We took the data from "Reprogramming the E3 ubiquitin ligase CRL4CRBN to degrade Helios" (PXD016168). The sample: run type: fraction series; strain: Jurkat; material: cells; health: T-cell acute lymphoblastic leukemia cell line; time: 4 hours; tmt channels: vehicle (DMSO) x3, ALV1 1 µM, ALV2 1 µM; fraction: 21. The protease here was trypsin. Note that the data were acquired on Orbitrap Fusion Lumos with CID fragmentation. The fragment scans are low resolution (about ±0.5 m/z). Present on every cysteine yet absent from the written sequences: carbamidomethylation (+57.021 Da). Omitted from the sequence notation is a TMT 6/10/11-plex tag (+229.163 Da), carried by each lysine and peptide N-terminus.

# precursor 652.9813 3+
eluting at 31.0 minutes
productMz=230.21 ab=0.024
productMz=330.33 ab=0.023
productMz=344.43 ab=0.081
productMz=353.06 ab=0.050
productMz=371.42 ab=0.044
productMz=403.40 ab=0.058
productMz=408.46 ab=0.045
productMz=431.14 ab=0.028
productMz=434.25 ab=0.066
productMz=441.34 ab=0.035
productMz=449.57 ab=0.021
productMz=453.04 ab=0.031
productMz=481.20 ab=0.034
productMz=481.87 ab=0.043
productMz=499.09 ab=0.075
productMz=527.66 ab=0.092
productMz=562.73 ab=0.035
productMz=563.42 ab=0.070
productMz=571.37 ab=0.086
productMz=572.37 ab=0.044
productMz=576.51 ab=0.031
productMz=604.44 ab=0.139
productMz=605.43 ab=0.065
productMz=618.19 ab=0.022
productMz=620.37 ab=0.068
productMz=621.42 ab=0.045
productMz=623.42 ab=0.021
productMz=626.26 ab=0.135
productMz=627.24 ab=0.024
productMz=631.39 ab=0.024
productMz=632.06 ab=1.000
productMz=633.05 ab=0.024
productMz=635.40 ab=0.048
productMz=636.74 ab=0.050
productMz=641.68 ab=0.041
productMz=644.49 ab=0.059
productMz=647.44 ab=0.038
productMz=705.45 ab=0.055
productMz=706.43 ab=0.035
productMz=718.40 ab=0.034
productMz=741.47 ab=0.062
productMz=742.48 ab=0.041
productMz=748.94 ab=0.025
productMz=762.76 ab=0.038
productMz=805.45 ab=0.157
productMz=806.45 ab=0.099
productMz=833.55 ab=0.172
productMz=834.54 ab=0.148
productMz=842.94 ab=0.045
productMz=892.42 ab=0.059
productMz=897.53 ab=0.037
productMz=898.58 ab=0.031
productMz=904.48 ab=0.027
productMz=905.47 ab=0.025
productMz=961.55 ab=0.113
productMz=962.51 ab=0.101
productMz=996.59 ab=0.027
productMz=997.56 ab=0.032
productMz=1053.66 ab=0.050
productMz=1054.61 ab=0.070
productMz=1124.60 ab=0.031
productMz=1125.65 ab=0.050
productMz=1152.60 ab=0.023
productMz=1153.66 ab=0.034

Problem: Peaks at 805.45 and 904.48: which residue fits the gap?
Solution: Measured gap 99.03 versus residue mass 99.07: a match to valine (V).

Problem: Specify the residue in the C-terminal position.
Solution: Arginine (R)

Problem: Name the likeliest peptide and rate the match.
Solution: GPGYTQYGVSM(+15.99)HCVR [near certain]

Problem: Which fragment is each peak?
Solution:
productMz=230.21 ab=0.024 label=?
productMz=330.33 ab=0.023 label=?
productMz=344.43 ab=0.081 label=?
productMz=353.06 ab=0.050 label=?
productMz=371.42 ab=0.044 label=?
productMz=403.40 ab=0.058 label=?
productMz=408.46 ab=0.045 label=?
productMz=431.14 ab=0.028 label=?
productMz=434.25 ab=0.066 label=y3
productMz=441.34 ab=0.035 label=b3
productMz=449.57 ab=0.021 label=?
productMz=453.04 ab=0.031 label=?
productMz=481.20 ab=0.034 label=?
productMz=481.87 ab=0.043 label=?
productMz=499.09 ab=0.075 label=?
productMz=527.66 ab=0.092 label=b8++
productMz=562.73 ab=0.035 label=?
productMz=563.42 ab=0.070 label=?
productMz=571.37 ab=0.086 label=y4
productMz=572.37 ab=0.044 label=?
productMz=576.51 ab=0.031 label=?
productMz=604.44 ab=0.139 label=b4
productMz=605.43 ab=0.065 label=b4 isotope
productMz=618.19 ab=0.022 label=?
productMz=620.37 ab=0.068 label=b10++
productMz=621.42 ab=0.045 label=?
productMz=623.42 ab=0.021 label=?
productMz=626.26 ab=0.135 label=?
productMz=627.24 ab=0.024 label=?
productMz=631.39 ab=0.024 label=?
productMz=632.06 ab=1.000 label=?
productMz=633.05 ab=0.024 label=?
productMz=635.40 ab=0.048 label=?
productMz=636.74 ab=0.050 label=?
productMz=641.68 ab=0.041 label=?
productMz=644.49 ab=0.059 label=?
productMz=647.44 ab=0.038 label=?
productMz=705.45 ab=0.055 label=b5
productMz=706.43 ab=0.035 label=?
productMz=718.40 ab=0.034 label=y5
productMz=741.47 ab=0.062 label=?
productMz=742.48 ab=0.041 label=?
productMz=748.94 ab=0.025 label=?
productMz=762.76 ab=0.038 label=?
productMz=805.45 ab=0.157 label=y6
productMz=806.45 ab=0.099 label=y6 isotope
productMz=833.55 ab=0.172 label=b6
productMz=834.54 ab=0.148 label=?
productMz=842.94 ab=0.045 label=?
productMz=892.42 ab=0.059 label=?
productMz=897.53 ab=0.037 label=?
productMz=898.58 ab=0.031 label=?
productMz=904.48 ab=0.027 label=y7
productMz=905.47 ab=0.025 label=?
productMz=961.55 ab=0.113 label=y8
productMz=962.51 ab=0.101 label=?
productMz=996.59 ab=0.027 label=b7
productMz=997.56 ab=0.032 label=?
productMz=1053.66 ab=0.050 label=b8
productMz=1054.61 ab=0.070 label=?
productMz=1124.60 ab=0.031 label=y9
productMz=1125.65 ab=0.050 label=?
productMz=1152.60 ab=0.023 label=b9
productMz=1153.66 ab=0.034 label=?

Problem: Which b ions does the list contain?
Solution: b3, b4, b5, b6, b7, b8, b9 and b10.

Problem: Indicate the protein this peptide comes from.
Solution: DNA-directed RNA polymerase I subunit RPA2 (POLR1B, Q9H9Y6), residues 202 to 216.

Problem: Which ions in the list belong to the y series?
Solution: y3, y4, y5, y6, y7, y8 and y9.